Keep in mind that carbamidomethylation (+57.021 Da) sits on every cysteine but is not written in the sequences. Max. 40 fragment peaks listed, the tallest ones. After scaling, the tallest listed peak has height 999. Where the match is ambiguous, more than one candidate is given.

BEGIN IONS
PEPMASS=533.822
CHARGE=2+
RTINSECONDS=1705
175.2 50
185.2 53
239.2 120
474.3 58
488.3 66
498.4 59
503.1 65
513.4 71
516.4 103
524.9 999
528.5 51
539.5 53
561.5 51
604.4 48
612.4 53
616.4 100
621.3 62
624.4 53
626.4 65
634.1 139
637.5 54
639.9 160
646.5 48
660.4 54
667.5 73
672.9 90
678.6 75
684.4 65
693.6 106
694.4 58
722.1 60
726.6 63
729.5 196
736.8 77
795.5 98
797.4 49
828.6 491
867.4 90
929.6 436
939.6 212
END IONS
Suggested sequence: HTVLQVTLR [0.99]
Modifications: none
Monoisotopic mass: 1065.6295 Da
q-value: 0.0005
Observed mass: 1065.629 Da
Residues whose order the peaks leave open: T7-L8
Interpreted peaks: 524.9: p-H2O++, 828.6: y7, 929.6: y8, 729.5: y6, 239.2: b2, 616.4: y5, 678.6: b6, 488.3: y4, 660.4: b6-H2O, 175.2: y1

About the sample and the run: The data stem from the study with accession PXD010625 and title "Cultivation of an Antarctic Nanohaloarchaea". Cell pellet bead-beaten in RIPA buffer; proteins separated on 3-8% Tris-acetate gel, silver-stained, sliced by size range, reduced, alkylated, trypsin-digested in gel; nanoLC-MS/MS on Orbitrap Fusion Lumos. Sample details: run type: fraction series; organism: Candidatus Nanohaloarchaeum antarcticus with Halorubrum lacusprofundi (enrichment co-culture); material: cells (whole cell protein extract); extract: SDS-PAGE gel slice, in-gel trypsin digest; fraction: gel slice below 52 kDa. The protease here was trypsin. Acquired on Orbitrap Fusion Lumos. Fragment masses are of low resolution, good to about 0.5 m/z.